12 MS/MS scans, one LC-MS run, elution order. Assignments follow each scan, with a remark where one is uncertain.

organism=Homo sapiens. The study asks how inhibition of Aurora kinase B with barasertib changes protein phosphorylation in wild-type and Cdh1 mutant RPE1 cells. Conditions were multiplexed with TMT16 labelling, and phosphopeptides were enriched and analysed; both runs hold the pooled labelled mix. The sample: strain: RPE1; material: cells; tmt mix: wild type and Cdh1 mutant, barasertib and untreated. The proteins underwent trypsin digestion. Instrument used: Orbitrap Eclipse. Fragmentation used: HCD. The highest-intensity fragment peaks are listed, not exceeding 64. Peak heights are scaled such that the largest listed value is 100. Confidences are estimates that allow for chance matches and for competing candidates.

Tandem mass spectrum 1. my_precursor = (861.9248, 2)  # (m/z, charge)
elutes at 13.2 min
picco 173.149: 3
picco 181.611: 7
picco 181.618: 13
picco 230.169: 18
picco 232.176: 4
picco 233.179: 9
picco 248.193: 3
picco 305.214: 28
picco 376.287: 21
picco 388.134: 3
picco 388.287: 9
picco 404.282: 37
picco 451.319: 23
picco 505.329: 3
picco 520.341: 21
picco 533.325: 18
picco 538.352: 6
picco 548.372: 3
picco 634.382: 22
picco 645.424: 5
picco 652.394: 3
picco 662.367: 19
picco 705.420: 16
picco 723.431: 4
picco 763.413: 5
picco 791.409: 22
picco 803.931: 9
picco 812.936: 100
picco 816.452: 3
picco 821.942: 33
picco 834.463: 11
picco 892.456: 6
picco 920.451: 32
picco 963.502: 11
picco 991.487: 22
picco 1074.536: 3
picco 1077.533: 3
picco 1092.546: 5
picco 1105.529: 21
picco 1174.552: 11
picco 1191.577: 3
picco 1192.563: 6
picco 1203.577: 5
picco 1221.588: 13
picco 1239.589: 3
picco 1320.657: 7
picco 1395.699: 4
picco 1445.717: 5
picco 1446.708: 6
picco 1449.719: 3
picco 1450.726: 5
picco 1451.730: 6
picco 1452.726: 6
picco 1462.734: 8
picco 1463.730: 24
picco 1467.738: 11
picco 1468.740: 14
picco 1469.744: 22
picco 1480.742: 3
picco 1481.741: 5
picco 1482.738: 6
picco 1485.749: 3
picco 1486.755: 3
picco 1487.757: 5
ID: (+304.21)-VEEEEANS(+79.97)K(+304.21)
Chance of being right: 99%
Runners-up: none
Modifications: a TMTpro tag on the N-terminus, phosphorylation on S8 and a TMTpro tag on K9 | Elemental formula: C57[13C]14H118N13[15N]4O29P | Bonds covered: 8 of 8
Peak labels: 305.214 tag ion, 376.287 a1, 388.134 int(EEE), 404.282 b1, 451.319 y1, 505.329 a2, 520.341 y2-H3PO4, 533.325 b2, 662.367 b3, 705.420 y4-H3PO4, 763.413 a4, 791.409 b4, 812.936 parent-H3PO4++, 834.463 y5-H3PO4, 892.456 a5, 920.451 b5, 963.502 y6-H3PO4, 991.487 b6, 1077.533 a7, 1092.546 y7-H3PO4, 1105.529 b7, 1174.552 b8-H3PO4, 1221.588 y8-H3PO4

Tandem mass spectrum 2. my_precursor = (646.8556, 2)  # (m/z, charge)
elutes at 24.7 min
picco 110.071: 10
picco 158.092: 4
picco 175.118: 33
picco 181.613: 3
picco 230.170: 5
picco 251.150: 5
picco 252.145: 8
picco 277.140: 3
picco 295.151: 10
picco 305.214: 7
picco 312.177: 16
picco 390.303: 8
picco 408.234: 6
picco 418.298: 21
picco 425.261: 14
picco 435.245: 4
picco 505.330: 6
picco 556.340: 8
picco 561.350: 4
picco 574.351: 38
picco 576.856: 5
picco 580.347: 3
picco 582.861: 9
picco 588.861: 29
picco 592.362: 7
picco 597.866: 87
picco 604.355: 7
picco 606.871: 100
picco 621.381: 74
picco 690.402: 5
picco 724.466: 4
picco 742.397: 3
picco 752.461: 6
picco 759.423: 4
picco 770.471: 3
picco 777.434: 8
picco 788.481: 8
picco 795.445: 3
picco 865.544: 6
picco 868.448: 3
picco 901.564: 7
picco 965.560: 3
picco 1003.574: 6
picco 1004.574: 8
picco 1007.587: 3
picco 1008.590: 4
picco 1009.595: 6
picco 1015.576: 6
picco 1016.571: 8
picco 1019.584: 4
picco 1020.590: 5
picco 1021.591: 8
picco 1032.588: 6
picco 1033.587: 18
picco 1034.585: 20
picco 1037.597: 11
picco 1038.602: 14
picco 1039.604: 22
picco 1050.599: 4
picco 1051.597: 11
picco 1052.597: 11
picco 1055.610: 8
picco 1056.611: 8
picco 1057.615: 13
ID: (+304.21)-LSS(+79.97)PVLHR
Chance of being right: 99%
Runners-up: none
Modifications: a TMTpro tag on the N-terminus and phosphorylation on S3 | Elemental formula: C48[13C]7H95N14[15N]2O17P | Bonds covered: 6 of 7
Peak labels: 110.071 immonium H, 158.092 y1-NH3, 175.118 y1, 251.150 int(LH), 295.151 y2-NH3, 305.214 tag ion, 312.177 y2, 390.303 a1, 408.234 y3-NH3, 418.298 b1, 425.261 y3, 505.330 b2, 574.351 b3-H3PO4, 597.866 parent-H3PO4++, 604.355 y5-NH3, 621.381 y5, 690.402 y6-H3PO4, 770.471 b5-H3PO4, 777.434 y7-H3PO4, 868.448 b5

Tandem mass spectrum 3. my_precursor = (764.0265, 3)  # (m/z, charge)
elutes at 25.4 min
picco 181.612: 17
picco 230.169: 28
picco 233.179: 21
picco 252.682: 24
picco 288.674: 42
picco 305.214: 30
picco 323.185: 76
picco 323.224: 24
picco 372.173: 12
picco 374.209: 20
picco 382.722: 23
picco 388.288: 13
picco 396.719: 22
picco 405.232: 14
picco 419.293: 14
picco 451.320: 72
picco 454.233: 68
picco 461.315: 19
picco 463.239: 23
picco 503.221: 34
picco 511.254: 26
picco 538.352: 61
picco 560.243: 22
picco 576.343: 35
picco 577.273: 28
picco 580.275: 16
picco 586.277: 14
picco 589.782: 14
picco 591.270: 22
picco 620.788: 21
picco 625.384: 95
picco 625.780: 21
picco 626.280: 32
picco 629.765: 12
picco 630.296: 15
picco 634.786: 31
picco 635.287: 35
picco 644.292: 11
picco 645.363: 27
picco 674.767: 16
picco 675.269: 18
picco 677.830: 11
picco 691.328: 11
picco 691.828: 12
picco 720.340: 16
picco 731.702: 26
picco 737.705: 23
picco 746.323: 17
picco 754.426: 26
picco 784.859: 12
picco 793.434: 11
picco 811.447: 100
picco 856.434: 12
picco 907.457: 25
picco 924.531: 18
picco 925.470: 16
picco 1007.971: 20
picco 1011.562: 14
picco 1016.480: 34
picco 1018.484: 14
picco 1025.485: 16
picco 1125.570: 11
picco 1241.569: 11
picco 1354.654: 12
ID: (+304.21)-RDS(+79.97)FDNC(+57.02)SLGESSK(+304.21)
Chance of being right: 99%
Runners-up: none
Modifications: a TMTpro tag on the N-terminus, phosphorylation on S3, carbamidomethylation on C7 and a TMTpro tag on K14 | Elemental formula: C79[13C]14H151N22[15N]4O36PS | Bonds covered: 12 of 13
Peak labels: 288.674 b2++, 305.214 tag ion, 323.185 b3-H3PO4++, 372.173 b3++, 396.719 b4-H3PO4++, 451.320 y1, 454.233 b5-H3PO4++, 461.315 b1, 503.221 b5++, 511.254 b6-H3PO4++, 538.352 y2, 560.243 b6++, 576.343 b2, 591.270 b7-H3PO4++, 625.384 y3, 634.786 b8-H3PO4++, 635.287 b8-H3PO4++ isotope, 645.363 b3-H3PO4, 674.767 b8-H2O++, 675.269 b8-H2O++ isotope, 691.328 b9-H3PO4++, 691.828 y10-H2O++, 754.426 y4, 793.434 y5-H2O, 811.447 y5, 907.457 b5-H3PO4, 924.531 y6, 1011.562 y7

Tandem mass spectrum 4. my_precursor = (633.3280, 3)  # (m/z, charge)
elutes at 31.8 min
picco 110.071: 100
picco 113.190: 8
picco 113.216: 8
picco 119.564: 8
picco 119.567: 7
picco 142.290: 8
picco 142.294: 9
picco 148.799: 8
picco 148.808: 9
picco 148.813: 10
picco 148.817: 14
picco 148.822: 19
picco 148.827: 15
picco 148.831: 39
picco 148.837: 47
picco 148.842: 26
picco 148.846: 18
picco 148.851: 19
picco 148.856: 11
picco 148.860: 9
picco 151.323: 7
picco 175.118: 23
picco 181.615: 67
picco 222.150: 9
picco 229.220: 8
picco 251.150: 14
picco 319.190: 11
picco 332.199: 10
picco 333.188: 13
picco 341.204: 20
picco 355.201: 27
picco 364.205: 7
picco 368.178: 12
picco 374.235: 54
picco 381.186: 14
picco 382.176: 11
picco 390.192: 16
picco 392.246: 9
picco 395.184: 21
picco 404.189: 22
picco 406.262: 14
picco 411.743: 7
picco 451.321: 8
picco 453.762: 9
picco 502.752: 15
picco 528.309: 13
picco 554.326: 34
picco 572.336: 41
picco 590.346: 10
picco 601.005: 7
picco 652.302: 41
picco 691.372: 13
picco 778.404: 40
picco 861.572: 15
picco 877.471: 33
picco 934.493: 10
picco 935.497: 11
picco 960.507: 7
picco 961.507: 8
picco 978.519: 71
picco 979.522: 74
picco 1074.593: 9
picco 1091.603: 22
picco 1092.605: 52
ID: (+304.21)-S(+79.97)PTHLTVSSTNTLR
Chance of being right: 90%
Runners-up: (+304.21)-SPT(+79.97)HLTVSSTNTLR (prob. 5%)
Modifications: a TMTpro tag on the N-terminus and phosphorylation on S1 | Elemental formula: C71[13C]7H134N21[15N]2O29P | Bonds covered: 6 of 13
Peak labels, assuming the first: 110.071 immonium H, 175.118 y1, 355.201 b4-H3PO4++, 395.184 b4-H2O++, 404.189 b4++, 411.743 b5-H3PO4++, 572.336 b3-H3PO4, 652.302 b3-H2O, 691.372 y6, 778.404 y7, 877.471 y8, 960.507 y9-H2O, 961.507 y9-H2O isotope, 978.519 y9, 979.522 y9 isotope, 1091.603 y10

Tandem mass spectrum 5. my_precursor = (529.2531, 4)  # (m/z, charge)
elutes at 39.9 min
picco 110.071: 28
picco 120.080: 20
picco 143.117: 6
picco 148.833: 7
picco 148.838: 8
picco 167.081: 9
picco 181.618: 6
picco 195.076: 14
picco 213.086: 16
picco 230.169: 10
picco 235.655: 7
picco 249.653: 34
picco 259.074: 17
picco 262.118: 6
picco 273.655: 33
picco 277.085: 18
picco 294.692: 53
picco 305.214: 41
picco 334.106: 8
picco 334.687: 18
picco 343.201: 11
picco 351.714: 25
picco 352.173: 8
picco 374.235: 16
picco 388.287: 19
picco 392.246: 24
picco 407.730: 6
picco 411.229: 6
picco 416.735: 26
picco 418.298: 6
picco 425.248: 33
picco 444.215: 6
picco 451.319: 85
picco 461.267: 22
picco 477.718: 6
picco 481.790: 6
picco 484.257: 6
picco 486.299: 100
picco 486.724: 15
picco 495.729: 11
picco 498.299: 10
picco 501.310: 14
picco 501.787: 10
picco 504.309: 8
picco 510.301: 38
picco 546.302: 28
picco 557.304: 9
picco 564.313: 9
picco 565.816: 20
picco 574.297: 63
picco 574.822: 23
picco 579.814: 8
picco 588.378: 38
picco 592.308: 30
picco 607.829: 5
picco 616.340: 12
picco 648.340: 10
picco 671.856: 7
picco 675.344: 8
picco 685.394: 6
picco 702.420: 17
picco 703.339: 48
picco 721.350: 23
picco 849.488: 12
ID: (+304.21)-SS(+79.97)MEM(+15.99)EGIFNHK(+304.21)
Chance of being right: 90%
Runners-up: (+304.21)-S(+79.97)SMEM(+15.99)EGIFNHK(+304.21) (prob. 10%)
Modifications: a TMTpro tag on the N-terminus, phosphorylation on S2, oxidation on M5 and a TMTpro tag on K12 | Elemental formula: C75[13C]14H143N18[15N]4O30PS2 | Bonds covered: 9 of 11
Peak labels, assuming the first: 110.071 immonium H, 120.080 immonium F, 259.074 int(EM(+15.99)-H2O), 262.118 int(FN), 277.085 int(EM(+15.99)), 294.692 y2++, 305.214 tag ion, 334.106 int(M(+15.99)EG), 343.201 y3-NH3++, 351.714 y3++, 392.246 b1, 416.735 y4-NH3++, 425.248 y4++, 451.319 y1, 461.267 b2-H3PO4, 481.790 y5++, 501.787 y6-NH3++, 510.301 y6++, 565.816 y7-H2O++, 574.822 y7++, 588.378 y2, 592.308 b3-H3PO4, 616.340 y8-CH4SO++, 648.340 y8++, 685.394 y3-NH3, 702.420 y3, 721.350 b4-H3PO4, 849.488 y4

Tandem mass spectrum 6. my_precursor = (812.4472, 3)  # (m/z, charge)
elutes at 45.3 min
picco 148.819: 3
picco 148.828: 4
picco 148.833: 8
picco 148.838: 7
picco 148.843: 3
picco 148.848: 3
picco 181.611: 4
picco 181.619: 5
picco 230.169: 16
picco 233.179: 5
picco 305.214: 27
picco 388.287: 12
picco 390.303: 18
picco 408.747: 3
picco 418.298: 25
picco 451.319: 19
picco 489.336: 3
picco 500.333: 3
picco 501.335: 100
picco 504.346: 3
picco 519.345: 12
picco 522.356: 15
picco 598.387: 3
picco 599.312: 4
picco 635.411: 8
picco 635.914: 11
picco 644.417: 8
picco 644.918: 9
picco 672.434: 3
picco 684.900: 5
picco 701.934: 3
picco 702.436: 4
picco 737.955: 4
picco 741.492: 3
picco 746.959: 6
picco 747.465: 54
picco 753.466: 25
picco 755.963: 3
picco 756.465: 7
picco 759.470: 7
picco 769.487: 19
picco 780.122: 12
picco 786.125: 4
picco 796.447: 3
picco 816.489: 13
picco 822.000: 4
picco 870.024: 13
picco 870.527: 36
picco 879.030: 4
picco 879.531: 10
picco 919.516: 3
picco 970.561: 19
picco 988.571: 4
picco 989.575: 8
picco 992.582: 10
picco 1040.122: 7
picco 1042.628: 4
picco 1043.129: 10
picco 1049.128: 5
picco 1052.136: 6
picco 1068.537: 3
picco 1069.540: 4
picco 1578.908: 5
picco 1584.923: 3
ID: (+304.21)-IT(+79.97)PPAAK(+304.21)PGS(+79.97)PQAK(+304.21)
Chance of being right: 99%
Runners-up: none
Modifications: a TMTpro tag on the N-terminus, phosphorylation on T2, a TMTpro tag on K7, phosphorylation on S10 and a TMTpro tag on K14 | Elemental formula: C85[13C]21H180N20[15N]6O33P2 | Bonds covered: 6 of 13
Peak labels: 305.214 tag ion, 390.303 a1, 408.747 y5-H3PO4++, 418.298 b1, 451.319 y1, 501.335 b2-H3PO4, 504.346 y2-H2O, 522.356 y2, 598.387 b3-H3PO4, 599.312 b2, 635.411 b7-H3PO4++, 635.914 b7-H3PO4++ isotope, 672.434 int(PAAK(+304.21)), 701.934 y8-H3PO4++, 702.436 y8-H3PO4++ isotope, 747.465 y4, 769.487 int(PPAAK(+304.21)), 816.489 y5-H3PO4, 870.024 y12-H3PO4++, 970.561 y7-H3PO4, 1068.537 y7, 1069.540 y7 isotope

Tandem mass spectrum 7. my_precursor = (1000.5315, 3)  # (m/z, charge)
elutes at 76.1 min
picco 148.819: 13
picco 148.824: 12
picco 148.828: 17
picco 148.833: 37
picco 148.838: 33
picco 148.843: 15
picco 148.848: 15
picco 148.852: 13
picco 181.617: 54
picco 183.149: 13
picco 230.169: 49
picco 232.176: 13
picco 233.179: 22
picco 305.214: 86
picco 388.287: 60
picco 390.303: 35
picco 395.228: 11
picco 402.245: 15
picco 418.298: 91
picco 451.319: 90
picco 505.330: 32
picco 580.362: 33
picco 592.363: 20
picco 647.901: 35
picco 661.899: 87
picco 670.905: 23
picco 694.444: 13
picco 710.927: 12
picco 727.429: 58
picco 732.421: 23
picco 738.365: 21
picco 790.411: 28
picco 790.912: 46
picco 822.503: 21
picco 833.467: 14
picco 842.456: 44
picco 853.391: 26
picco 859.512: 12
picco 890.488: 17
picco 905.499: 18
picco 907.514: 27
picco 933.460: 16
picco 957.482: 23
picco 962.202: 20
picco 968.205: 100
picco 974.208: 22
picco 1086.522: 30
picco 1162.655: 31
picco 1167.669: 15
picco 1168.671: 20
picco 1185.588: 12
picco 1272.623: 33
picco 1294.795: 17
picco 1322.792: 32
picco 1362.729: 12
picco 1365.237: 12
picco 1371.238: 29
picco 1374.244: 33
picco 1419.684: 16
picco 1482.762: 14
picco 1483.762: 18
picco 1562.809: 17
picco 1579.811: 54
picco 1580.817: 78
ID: (+304.21)-LSSAS(+79.97)TGK(+304.21)PPLSVEDDFEK(+304.21)
Chance of being right: 80%
Runners-up: (+304.21)-LSSAST(+79.97)GK(+304.21)PPLSVEDDFEK(+304.21) (prob. 10%); (+304.21)-LSS(+79.97)ASTGK(+304.21)PPLSVEDDFEK(+304.21) (prob. 5%)
Peak labels, assuming the first: 305.214 tag ion, 390.303 a1, 395.228 int(PPLS), 418.298 b1, 451.319 y1, 505.330 b2, 580.362 y2, 592.363 b3, 661.899 b8-H3PO4++, 727.429 y3, 732.421 b5-H3PO4, 790.411 y11++, 790.912 y11++ isotope, 833.467 b6-H3PO4, 842.456 y4, 890.488 b7-H3PO4, 957.482 y5, 1086.522 y6, 1185.588 y7, 1272.623 y8, 1322.792 b8-H3PO4, 1482.762 y10, 1483.762 y10 isotope, 1579.811 y11, 1580.817 y11 isotope

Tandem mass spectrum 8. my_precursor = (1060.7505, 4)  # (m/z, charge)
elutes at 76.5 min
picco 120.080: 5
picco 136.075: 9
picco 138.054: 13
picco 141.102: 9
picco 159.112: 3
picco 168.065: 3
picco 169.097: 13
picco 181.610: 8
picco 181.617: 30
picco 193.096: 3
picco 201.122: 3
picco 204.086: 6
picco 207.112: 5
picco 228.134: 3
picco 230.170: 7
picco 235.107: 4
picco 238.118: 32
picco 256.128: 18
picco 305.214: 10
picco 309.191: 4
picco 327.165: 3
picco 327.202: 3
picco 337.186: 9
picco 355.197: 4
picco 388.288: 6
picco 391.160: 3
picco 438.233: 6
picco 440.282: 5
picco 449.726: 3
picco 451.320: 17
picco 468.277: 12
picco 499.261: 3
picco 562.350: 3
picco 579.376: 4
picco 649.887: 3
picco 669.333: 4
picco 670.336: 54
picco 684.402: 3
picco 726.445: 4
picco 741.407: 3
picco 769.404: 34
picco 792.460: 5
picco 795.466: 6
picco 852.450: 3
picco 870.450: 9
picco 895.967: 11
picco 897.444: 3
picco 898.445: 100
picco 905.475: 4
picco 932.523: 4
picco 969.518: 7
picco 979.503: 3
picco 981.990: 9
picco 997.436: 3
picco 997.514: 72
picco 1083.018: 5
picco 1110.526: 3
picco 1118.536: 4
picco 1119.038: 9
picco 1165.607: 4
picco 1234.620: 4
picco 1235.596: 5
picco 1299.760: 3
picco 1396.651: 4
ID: (+304.21)-YSDVEVPASVTGYSFASDGDSGTC(+57.02)SPLRHS(+79.97)FQK(+304.21)
Chance of being right: 95%
Runners-up: none
Modifications: a TMTpro tag on the N-terminus, carbamidomethylation on C24, phosphorylation on S30 and a TMTpro tag on K33 | Elemental formula: C169[13C]14H278N43[15N]4O64PS | Bonds covered: 9 of 32
Peak labels: 120.080 immonium F, 136.075 immonium Y, 141.102 int(PA-CO), 169.097 int(PA), 201.122 int(VT), 207.112 int(SF-CO), 235.107 int(SF), 238.118 int(PAS-H2O), 256.128 int(PAS), 305.214 tag ion, 355.197 int(VPAS), 440.282 a1, 451.320 y1, 468.277 b1, 562.350 y2-NH3, 579.376 y2, 649.887 y8-H3PO4++, 670.336 b3, 726.445 y3, 741.407 a4, 769.404 b4, 795.466 y4-H3PO4, 852.450 y12-H3PO4++, 870.450 a5, 895.967 y13-H3PO4++, 898.445 b5, 932.523 y5-H3PO4, 969.518 a6, 979.503 b6-H2O, 981.990 y15-H3PO4++, 997.514 b6, 1083.018 y17-H3PO4++, 1118.536 y18-H3PO4++, 1119.038 y18-H3PO4++ isotope, 1165.607 b8, 1234.620 b9-H2O, 1235.596 y20-H3PO4++

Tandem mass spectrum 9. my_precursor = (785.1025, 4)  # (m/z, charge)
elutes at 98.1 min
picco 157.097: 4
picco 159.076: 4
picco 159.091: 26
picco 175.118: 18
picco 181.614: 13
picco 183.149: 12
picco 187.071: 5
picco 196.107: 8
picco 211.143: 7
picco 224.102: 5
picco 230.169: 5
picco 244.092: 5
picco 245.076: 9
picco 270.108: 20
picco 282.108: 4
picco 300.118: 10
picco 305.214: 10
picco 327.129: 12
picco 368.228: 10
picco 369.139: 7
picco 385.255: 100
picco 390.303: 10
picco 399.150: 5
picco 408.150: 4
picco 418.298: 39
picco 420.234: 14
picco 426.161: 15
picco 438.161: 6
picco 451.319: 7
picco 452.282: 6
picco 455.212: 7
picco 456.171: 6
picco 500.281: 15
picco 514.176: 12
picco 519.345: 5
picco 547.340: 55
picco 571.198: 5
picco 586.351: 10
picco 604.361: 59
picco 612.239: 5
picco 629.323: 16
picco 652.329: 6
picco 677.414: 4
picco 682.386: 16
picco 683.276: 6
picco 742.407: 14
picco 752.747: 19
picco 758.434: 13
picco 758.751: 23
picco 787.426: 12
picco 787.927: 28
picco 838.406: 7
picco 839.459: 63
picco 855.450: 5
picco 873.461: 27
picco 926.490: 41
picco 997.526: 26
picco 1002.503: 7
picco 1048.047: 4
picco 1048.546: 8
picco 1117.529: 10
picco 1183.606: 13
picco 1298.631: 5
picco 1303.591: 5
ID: (+304.21)-LEGPGDEDADGAGS(+79.97)PSDWASPLEDPLR
Chance of being right: 80%
Runners-up: (+304.21)-LEGPGDEDADGAGSPS(+79.97)DWASPLEDPLR (prob. 20%)
Peak labels, assuming the first: 159.076 int(AS), 159.091 immonium W, 175.118 y1, 183.149 int(PL-CO), 187.071 int(EG), 211.143 int(PL), 244.092 int(ADG), 245.076 int(DE), 270.108 int(PGD), 282.108 int(PSD-H2O), 300.118 int(PSD), 305.214 tag ion, 327.129 int(GPGD), 368.228 y3-NH3, 385.255 y3, 390.303 a1, 399.150 int(PGDE), 418.298 b1, 420.234 y7++, 455.212 int(PLED), 500.281 y4, 514.176 int(PGDED), 519.345 a2, 547.340 b2, 586.351 b3-H2O, 604.361 b3, 629.323 y5, 742.407 y6, 758.434 b5, 839.459 y7, 855.450 b6-H2O, 873.461 b6, 926.490 y8, 997.526 y9, 1002.503 b7, 1117.529 b8, 1183.606 y10, 1298.631 y11, 1303.591 b10

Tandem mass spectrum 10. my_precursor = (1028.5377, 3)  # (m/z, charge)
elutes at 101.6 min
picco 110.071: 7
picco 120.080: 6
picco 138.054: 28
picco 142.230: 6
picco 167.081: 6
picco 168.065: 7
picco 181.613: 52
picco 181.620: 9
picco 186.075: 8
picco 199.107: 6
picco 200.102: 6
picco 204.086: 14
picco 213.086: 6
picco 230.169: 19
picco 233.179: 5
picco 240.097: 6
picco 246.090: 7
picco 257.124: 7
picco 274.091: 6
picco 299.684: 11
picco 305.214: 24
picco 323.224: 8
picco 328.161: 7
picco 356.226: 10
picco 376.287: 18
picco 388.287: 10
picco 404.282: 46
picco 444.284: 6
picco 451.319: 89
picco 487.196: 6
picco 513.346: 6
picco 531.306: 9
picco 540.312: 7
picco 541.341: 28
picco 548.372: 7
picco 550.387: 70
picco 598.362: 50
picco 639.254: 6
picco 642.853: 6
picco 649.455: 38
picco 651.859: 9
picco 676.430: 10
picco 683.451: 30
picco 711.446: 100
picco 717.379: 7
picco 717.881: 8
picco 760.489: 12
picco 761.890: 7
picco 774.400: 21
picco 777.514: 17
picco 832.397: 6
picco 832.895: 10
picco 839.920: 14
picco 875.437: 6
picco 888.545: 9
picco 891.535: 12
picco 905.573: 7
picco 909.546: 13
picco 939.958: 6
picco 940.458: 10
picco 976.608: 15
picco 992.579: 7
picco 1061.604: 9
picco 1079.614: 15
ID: (+304.21)-VHGLPTTS(+79.97)PSGMNMAELAQQVVK(+304.21)
Chance of being right: 85%
Runners-up: (+304.21)-VHGLPTT(+79.97)SPSGMNMAELAQQVVK(+304.21) (prob. 10%)
Modifications: a TMTpro tag on the N-terminus, phosphorylation on S8 and a TMTpro tag on K23 | Elemental formula: C118[13C]14H222N31[15N]4O42PS2 | Bonds covered: 12 of 22
Peak labels, assuming the first: 110.071 immonium H, 199.107 int(PT), 200.102 int(AQ), 246.090 int(MN), 257.124 int(QQ), 299.684 b3++, 305.214 tag ion, 328.161 int(AQQ), 356.226 b4++, 376.287 a1, 404.282 b1, 451.319 y1, 487.196 int(PSGMN), 513.346 a2, 540.312 b8-H3PO4++, 541.341 b2, 550.387 y2, 598.362 b3, 649.455 y3, 683.451 a4, 711.446 b4, 760.489 y4-NH3, 777.514 y4, 832.397 b13++, 832.895 b13++ isotope, 888.545 y5-NH3, 891.535 b6-H2O, 905.573 y5, 909.546 b6, 976.608 y6, 992.579 b7-H2O, 1079.614 b8-H3PO4

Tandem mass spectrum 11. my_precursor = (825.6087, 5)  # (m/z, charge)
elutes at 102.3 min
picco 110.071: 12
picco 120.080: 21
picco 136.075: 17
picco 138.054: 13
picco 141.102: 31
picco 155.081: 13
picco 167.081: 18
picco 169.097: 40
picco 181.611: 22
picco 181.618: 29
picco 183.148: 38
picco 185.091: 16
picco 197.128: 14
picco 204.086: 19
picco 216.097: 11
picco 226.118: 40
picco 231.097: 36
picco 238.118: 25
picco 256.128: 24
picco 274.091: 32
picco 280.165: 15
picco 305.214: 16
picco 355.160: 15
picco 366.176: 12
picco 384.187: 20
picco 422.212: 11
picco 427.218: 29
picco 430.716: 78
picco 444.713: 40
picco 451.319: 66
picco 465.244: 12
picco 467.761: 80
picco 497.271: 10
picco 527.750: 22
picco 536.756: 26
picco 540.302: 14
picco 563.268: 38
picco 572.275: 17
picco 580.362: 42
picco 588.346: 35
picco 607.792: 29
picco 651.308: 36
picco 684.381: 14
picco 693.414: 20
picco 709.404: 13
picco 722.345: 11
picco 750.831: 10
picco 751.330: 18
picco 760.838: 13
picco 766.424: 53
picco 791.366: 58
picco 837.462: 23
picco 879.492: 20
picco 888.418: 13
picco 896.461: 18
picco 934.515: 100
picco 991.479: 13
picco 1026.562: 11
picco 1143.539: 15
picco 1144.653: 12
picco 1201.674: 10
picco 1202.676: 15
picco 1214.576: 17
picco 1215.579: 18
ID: (+304.21)-C(+57.02)GEAS(+79.97)PPSAAC(+57.02)GSPASQLVATPSLELGPIPAGEEK(+304.21)
Chance of being right: 90%
Runners-up: none
Modifications: a TMTpro tag on the N-terminus, carbamidomethylation on C1, phosphorylation on S5, carbamidomethylation on C11 and a TMTpro tag on K35 | Elemental formula: C161[13C]14H286N41[15N]4O62PS2 | Bonds covered: 11 of 34
Peak labels: 226.118 int(PAG), 238.118 int(PSA-H2O), 256.128 int(PSA), 305.214 tag ion, 355.160 int(PAGE), 384.187 int(PASQ), 427.218 int(PSLE), 451.319 y1, 465.244 b1, 467.761 y6++, 497.271 int(PASQL), 540.302 int(PSLEL), 580.362 y2, 651.308 b3, 709.404 y3, 722.345 b4, 766.424 y4, 791.366 b5-H3PO4, 837.462 y5, 888.418 b6-H3PO4, 934.515 y6, 1143.539 b9-H3PO4, 1144.653 y8, 1201.674 y9, 1202.676 y9 isotope, 1214.576 b10-H3PO4, 1215.579 b10-H3PO4 isotope

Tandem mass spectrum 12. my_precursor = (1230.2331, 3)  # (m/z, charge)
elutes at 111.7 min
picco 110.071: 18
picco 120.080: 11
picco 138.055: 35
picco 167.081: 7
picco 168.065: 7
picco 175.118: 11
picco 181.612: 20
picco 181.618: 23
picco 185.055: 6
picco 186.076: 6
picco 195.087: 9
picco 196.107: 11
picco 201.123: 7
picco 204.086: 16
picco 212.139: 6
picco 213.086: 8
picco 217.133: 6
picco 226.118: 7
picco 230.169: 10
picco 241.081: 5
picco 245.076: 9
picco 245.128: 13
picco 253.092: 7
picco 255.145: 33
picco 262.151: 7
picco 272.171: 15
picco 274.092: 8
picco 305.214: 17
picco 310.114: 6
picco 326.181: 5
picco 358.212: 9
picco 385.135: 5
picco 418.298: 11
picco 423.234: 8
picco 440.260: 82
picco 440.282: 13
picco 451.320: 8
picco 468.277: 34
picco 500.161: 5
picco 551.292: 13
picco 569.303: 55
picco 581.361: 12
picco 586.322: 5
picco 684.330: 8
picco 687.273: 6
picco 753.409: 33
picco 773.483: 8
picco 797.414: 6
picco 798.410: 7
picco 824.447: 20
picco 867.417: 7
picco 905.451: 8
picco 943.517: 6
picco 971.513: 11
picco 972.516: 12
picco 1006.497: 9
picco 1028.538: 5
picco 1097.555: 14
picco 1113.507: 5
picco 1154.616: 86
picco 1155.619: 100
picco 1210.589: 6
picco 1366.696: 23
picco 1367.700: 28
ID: (+304.21)-YLGDAFGS(+79.97)PQTDHGFETDPDPFLLDEPAPR
Chance of being right: 90%
Runners-up: (+304.21)-YLGDAFGSPQTDHGFET(+79.97)DPDPFLLDEPAPR (prob. 5%)
Modifications: a TMTpro tag on the N-terminus and phosphorylation on S8 | Elemental formula: C157[13C]7H236N37[15N]2O56P | Bonds covered: 14 of 29
Peak labels, assuming the first: 110.071 immonium H, 120.080 immonium F, 175.118 y1, 195.087 int(HG), 213.086 int(DP), 217.133 int(PF-CO), 226.118 int(PQ), 245.076 int(DE), 245.128 int(PF), 253.092 int(DH), 255.145 y2-NH3, 272.171 y2, 305.214 tag ion, 310.114 int(DHG), 326.181 y3-NH3, 358.212 int(PFL), 423.234 y4-NH3, 440.260 y4, 440.282 a1, 468.277 b1, 551.292 y5-H2O, 569.303 y5, 581.361 b2, 586.322 int(PFLLD), 684.330 y6, 753.409 b4, 797.414 y7, 824.447 b5, 943.517 a6, 971.513 b6, 972.516 b6 isotope, 1028.538 b7, 1097.555 b8-H3PO4, 1154.616 y10, 1155.619 y10 isotope, 1366.696 y12, 1367.700 y12 isotope